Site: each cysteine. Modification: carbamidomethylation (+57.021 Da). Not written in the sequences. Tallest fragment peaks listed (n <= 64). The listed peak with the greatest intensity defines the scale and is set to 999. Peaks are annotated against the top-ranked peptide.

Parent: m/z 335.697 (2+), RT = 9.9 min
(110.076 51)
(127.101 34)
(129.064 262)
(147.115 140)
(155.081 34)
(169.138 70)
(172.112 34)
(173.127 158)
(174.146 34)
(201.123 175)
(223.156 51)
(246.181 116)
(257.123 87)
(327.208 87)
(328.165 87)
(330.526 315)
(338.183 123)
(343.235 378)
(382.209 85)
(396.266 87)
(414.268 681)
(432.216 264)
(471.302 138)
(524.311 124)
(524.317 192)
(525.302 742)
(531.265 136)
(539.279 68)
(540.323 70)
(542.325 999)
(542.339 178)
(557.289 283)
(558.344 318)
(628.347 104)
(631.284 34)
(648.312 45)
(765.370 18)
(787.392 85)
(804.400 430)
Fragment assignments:
| m/z | ion |
|---|---|
| 147.115 | y_1 |
| 246.181 | y_2 |
| 343.235 | y_3 |
| 414.268 | y_4 |
| 542.325 | y_5 |
| 129.064 | b_2 |
| 257.123 | b_3 |
| 328.165 | b_4 |
| 396.266 | y_4-H2O |
| 525.302 | y_5-NH3 |
Best match: GAQAPVK (confidence 99%)
Mods: none | Matched intensity: 49% | Bonds covered: 5 of 6 | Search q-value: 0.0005 | Measured neutral mass: 669.379 Da | Residues whose order the peaks leave open: G1-A2

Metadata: Digestion enzyme: trypsin.